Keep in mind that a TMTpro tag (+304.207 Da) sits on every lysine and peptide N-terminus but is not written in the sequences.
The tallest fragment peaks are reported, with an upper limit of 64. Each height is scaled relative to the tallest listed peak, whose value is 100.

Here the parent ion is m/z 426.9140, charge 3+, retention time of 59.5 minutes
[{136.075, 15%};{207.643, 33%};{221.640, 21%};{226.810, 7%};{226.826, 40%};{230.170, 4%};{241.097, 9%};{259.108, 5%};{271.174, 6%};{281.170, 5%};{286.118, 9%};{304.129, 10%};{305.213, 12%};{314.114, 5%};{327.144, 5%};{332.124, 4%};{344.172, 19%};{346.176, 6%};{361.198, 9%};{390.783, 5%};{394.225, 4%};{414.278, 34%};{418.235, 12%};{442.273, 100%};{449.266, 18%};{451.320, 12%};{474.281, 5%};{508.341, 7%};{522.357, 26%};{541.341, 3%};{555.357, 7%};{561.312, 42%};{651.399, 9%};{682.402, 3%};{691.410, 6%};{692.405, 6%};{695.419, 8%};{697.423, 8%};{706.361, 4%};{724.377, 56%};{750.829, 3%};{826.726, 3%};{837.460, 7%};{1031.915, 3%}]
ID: HIYSIWR (almost certain)
Mods: only the fixed ones; Chemical formula: C55[13C]7H92N14[15N]2O13; Theoretical neutral mass: 1277.7205 Da; Intensity explained: 55%; Bonds covered: 5 of 6; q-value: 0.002; Observed mass: 1277.720 Da; Residues whose order the peaks leave open: W6-R7
Matched peaks:
361.20  y2
474.28  y3
561.31  y4
724.38  y5
837.46  y6
442.27  b1
221.64  b1^2
555.36  b2
344.17  y2-17
706.36  y5-18
394.23  b4-18^2
414.28  a1
136.08  Y immonium
305.21  intact tag

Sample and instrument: Proteins were cut into peptides with trypsin. These spectra were measured on Orbitrap Fusion Lumos.